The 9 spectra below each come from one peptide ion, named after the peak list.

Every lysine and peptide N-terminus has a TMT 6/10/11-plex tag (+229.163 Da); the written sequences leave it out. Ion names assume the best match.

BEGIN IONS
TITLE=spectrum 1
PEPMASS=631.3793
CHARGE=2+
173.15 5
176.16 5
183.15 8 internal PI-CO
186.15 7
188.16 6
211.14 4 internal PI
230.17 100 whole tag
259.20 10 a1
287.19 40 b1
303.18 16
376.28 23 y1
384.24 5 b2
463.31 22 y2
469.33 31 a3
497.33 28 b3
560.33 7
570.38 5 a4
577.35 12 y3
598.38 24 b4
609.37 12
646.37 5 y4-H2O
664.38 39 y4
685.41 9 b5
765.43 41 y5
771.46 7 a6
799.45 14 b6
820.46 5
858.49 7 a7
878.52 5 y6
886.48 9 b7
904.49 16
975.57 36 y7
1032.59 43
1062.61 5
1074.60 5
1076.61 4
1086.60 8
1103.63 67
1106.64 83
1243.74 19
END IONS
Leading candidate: GPITSNSK 99%
Mods: only the fixed ones
Elemental formula: C49[13C]8H98N12[15N]2O17
Theoretical neutral mass: 1260.7443 Da
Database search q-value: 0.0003
Protein: KIAA1217 (KIAA1217, A0A8P0S9T5)
Order taken from the database: none

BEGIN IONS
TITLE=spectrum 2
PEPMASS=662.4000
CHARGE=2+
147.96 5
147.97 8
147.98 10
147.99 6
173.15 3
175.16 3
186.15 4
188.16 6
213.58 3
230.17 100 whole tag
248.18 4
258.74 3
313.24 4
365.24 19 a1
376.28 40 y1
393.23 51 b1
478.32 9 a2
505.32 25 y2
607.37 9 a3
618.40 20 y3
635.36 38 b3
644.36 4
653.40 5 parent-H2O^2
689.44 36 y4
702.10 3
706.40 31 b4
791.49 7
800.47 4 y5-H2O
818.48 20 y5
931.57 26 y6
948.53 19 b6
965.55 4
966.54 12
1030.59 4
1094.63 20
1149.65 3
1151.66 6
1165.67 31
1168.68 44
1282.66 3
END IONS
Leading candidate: YLEALEK 99%
Mods: only the fixed ones
Elemental formula: C56[13C]8H104N10[15N]2O17
Theoretical neutral mass: 1322.7851 Da
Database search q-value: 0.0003
Order taken from the database: none

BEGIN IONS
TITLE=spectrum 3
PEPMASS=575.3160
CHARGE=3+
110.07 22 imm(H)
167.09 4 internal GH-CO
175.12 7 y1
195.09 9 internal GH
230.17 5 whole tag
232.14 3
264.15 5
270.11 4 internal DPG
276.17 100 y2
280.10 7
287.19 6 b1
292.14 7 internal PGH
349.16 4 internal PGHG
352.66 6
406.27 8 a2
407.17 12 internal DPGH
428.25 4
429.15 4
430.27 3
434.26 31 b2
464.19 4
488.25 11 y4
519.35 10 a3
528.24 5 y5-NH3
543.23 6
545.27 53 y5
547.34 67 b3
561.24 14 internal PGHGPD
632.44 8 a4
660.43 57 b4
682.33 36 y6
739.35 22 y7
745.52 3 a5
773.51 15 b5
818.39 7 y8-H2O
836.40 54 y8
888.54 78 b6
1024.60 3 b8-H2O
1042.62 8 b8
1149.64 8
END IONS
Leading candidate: GFLLLDPGHGPDTR 99%
Mods: only the fixed ones
Elemental formula: C75[13C]4H123N20[15N]O22
Theoretical neutral mass: 1722.9256 Da
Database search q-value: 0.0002
Order taken from the database: P11-D12

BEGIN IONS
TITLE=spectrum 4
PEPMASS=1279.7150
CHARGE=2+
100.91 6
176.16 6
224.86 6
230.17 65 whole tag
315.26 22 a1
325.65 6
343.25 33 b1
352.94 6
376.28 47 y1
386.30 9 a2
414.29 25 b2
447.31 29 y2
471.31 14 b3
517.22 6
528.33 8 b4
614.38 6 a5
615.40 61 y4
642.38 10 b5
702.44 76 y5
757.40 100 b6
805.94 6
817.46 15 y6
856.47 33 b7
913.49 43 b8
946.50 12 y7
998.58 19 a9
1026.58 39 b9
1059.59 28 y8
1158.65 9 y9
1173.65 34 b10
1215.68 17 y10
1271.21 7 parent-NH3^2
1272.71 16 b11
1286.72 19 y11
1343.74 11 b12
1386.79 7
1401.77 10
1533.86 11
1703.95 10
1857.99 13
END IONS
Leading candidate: LAGGNDVGIFVAGVLEDSPAAK 99%
Mods: only the fixed ones
Elemental formula: C109[13C]8H190N26[15N]2O35
Theoretical neutral mass: 2557.4157 Da
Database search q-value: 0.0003
Protein: Tight junction protein 1 (TJP1, O97758)
Order taken from the database: P19-A20

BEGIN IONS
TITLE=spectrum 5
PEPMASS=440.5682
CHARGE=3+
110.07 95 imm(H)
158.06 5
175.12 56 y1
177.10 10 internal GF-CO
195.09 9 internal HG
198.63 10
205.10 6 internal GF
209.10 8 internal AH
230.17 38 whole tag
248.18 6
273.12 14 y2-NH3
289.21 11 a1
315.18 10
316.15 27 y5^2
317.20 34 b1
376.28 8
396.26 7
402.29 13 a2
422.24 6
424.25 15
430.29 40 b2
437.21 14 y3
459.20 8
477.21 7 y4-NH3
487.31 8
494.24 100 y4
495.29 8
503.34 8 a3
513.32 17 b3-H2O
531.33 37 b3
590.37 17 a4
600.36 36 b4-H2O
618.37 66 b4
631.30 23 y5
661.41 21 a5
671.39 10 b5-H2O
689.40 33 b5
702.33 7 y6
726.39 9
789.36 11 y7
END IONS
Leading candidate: SLTSAHGFDR 99%
Mods: only the fixed ones
Elemental formula: C54[13C]4H91N16[15N]O18
Theoretical neutral mass: 1318.6833 Da
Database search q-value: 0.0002
Protein: Acyl-coenzyme A thioesterase 13 (ACOT13, A0A8C0NJF4)
Order taken from the database: F8-D9

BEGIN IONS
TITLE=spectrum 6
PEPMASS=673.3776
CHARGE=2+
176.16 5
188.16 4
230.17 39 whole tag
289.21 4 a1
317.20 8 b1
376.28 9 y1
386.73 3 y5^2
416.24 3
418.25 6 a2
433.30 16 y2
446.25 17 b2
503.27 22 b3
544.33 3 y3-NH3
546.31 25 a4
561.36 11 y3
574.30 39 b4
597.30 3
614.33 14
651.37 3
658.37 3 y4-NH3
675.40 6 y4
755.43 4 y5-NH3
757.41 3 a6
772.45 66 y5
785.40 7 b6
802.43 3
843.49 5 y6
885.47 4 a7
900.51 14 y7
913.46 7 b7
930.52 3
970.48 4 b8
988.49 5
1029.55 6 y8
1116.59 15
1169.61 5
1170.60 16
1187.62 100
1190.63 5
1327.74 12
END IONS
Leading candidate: SEGAPNQGK 99%
Mods: only the fixed ones
Elemental formula: C51[13C]8H98N14[15N]2O19
Theoretical neutral mass: 1344.7403 Da
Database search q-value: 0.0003
Protein: Ribosome-binding protein 1 (RRBP1, Q28298)
Order taken from the database: none

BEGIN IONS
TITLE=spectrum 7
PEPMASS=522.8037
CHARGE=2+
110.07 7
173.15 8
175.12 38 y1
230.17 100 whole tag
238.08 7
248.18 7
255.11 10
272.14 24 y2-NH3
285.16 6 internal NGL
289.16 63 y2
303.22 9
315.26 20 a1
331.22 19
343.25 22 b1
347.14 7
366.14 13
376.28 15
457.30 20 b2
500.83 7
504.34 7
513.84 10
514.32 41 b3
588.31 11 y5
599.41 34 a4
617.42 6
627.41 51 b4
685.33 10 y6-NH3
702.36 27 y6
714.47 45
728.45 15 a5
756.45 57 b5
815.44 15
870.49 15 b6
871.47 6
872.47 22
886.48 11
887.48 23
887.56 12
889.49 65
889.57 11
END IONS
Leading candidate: INGLENR 98%
Mods: only the fixed ones
Elemental formula: C41[13C]4H78N13[15N]O14
Theoretical neutral mass: 1043.5926 Da
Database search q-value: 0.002
Protein: Filamin B (FLNB, A0A8C0PEU4)
Order taken from the database: none

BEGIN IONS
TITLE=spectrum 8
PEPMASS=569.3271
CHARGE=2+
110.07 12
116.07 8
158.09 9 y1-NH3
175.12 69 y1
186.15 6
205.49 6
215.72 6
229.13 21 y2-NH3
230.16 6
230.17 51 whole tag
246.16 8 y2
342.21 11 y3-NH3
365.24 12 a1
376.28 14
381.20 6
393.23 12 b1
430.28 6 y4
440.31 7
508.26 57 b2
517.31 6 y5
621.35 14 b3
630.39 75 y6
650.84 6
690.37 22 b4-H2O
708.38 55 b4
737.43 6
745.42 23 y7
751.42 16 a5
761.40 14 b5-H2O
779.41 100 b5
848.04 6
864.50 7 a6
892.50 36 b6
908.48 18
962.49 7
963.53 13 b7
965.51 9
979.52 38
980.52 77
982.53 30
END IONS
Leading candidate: YDLSALAR 99%
Mods: only the fixed ones
Elemental formula: C48[13C]4H85N12[15N]O15
Theoretical neutral mass: 1136.6393 Da
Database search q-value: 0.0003
Protein: Cation-independent mannose-6-phosphate receptor (IGF2R, B1H0W0)
Order taken from the database: none

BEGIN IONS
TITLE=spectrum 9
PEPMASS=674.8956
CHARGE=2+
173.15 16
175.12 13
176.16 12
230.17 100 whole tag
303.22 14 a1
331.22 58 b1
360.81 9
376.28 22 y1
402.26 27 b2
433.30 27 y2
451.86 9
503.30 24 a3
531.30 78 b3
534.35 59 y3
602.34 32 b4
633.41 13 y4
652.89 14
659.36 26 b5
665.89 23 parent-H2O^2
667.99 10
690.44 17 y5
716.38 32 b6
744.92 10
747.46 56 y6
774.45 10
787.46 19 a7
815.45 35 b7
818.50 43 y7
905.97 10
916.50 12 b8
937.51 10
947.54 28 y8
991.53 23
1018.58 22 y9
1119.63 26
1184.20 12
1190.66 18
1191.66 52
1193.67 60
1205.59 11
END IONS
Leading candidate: TAEAGGVTGK 99%
Mods: only the fixed ones
Elemental formula: C52[13C]8H103N13[15N]2O19
Theoretical neutral mass: 1347.7764 Da
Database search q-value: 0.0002
Order taken from the database: none

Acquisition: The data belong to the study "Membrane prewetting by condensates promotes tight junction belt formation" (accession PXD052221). Sample from Canis lupus familiaris. Digested with trypsin. The measurements were made on Orbitrap Fusion Lumos.